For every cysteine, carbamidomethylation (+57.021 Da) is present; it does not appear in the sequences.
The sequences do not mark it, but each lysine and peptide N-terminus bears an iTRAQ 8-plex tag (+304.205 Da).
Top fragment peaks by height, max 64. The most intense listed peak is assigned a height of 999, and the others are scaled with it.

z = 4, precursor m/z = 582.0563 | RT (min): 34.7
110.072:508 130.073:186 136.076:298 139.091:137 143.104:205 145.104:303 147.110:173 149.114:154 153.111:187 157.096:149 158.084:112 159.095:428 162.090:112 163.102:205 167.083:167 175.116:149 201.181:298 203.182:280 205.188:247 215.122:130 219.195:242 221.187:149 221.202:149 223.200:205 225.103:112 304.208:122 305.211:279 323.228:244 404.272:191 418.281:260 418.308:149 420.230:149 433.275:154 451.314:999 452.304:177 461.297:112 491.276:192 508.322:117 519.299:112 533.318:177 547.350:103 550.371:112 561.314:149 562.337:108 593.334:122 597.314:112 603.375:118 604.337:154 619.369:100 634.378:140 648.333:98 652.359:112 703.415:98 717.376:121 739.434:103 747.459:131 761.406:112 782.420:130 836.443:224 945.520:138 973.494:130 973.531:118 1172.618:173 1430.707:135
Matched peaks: y(1) +K 451.314, b(1) +Q 433.275, b(4) +QFQ 836.443, b(5) +H 973.531, b(7) +AQ 1172.618, b(9) +EE 1430.707, a(5) 945.520, imm. H 110.072
What it could be:
1. QQFQHAQEELAEMK	90%
Precursor error: -3.6 ppm
Bonds covered: 6 of 13
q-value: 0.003
Species: Felis catus
Neutral mass: 2324.196 Da

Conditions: Organism: Felis catus. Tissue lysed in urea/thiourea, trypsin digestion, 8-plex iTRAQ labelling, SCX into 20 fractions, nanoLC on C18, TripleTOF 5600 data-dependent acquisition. Sample details: time: 7 days post-infection. The enzyme used for digestion was trypsin. Spectrometer: TripleTOF 5600.